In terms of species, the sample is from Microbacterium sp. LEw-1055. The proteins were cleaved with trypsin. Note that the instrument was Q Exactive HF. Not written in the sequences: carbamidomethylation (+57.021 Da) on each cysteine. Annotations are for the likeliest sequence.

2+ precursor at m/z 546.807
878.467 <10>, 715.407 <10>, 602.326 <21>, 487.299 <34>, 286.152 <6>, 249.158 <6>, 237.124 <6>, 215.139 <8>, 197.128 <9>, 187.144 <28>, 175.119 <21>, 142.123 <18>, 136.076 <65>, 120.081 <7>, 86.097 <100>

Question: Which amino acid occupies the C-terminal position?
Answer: That is arginine (R).

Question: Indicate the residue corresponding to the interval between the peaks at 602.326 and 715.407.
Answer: The gap equals 113.081 and corresponds to leucine or isoleucine (L/I), which has a residue mass of 113.084.

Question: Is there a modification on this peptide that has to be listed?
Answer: Nope.

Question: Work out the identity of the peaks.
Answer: immonium L/I at 86.097, immonium Y at 136.076, y1 at 175.119, a2 at 187.144, b2-H2O at 197.128, b2 at 215.139, y2-NH3 at 286.152, y4 at 487.299, y5 at 602.326, y6 at 715.407, y7 at 878.467

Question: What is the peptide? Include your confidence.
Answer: ITYLDALQR [almost certain]

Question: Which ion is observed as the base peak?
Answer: The signal at m/z 86.097 is annotated immonium L/I: the immonium ion of leucine or isoleucine.